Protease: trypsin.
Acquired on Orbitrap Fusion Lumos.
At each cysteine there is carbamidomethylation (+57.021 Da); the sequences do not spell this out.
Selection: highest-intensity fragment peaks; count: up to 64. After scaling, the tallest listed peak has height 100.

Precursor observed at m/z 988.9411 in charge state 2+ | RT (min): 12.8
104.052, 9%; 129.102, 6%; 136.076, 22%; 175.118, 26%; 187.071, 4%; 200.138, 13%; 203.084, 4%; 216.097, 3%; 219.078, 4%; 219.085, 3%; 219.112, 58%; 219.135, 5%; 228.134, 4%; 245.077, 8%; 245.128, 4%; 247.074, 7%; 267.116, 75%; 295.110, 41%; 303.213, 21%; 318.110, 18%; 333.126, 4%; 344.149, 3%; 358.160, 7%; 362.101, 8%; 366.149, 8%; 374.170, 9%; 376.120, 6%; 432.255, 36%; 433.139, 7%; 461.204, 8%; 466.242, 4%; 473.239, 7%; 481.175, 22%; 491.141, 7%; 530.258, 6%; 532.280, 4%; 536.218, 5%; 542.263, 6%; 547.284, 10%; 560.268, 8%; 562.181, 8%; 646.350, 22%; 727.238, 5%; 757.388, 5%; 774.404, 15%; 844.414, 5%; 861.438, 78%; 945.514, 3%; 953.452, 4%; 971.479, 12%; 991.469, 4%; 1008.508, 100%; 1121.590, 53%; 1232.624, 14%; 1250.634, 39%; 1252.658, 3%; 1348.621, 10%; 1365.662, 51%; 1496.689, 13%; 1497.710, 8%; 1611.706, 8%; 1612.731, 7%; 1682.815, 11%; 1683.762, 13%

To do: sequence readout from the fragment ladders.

A neutral mass of 1975.868 Da follows from the precursor at m/z 988.9411 with charge 2+.

y series, C-terminal residue first, counted from water plus a proton (19.018):
y1 175.118: +156.100 = R
y2 303.213: +128.095 = K
y3 432.255: +129.042 = E
y4 547.284: +115.029 = D
y5 646.350: +99.066 = V
y6 774.404: +128.054 = Q
y7 861.438: +87.034 = S
y8 1008.508: +147.070 = F
y9 1121.590: +113.082 = L/I
y10 1250.634: +129.044 = E
y11 1365.662: +115.028 = D
y12 1496.689: +131.027 = M
From the last y ion up to MH+: 480.19 = a gap, left open

b ions: N-terminus first, starting mass one proton (1.007):
b2 295.110: +294.103 = possibly F + M(+15.99), or M + Y (order not shown)
b3 366.149: +71.039 = A
b4 481.175: +115.026 = D
b6 727.238: +246.063 = possibly D + M (order not shown)

Sequence with mass gaps: <gap 294.103>ADMDELFSQVDEKR. L = Leu or Ile.

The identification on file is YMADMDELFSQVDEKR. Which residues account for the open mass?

294.103 = YM (calculated 294.104)
Whole peptide: calculated 1975.866 Da, measured 1975.868.

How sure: confident, 99%
Matched peaks: y8 at 1008.508 | y7 at 861.438 | a2 at 267.116 | y9 at 1121.590 | y11 at 1365.662 | b2 at 295.110 | y10 at 1250.634 | y3 at 432.255 | y1 at 175.118 | imm(Y) at 136.076 | b4 at 481.175 | y5 at 646.350 | y2 at 303.213 | internal-MAD at 318.110 | y6 at 774.404 | y10-H2O at 1232.624 | y12 at 1496.689 | internal-QV-CO at 200.138 | y4 at 547.284 | y11-NH3 at 1348.621 | imm(M) at 104.052 | internal-DE at 245.077 | b3 at 366.149 | internal-DMD at 362.101 | internal-ADMD at 433.139 | internal-DEL at 358.160 | internal-DM at 247.074 | internal-DMDE at 491.141 | y4-NH3 at 530.258 | y7-NH3 at 844.414 | b6 at 727.238 | y6-NH3 at 757.388 | internal-AD at 187.071 | internal-QV at 228.134 | internal-MA at 203.084 | internal-DM-CO at 219.078 | y8-NH3 at 991.469 | internal-SQ at 216.097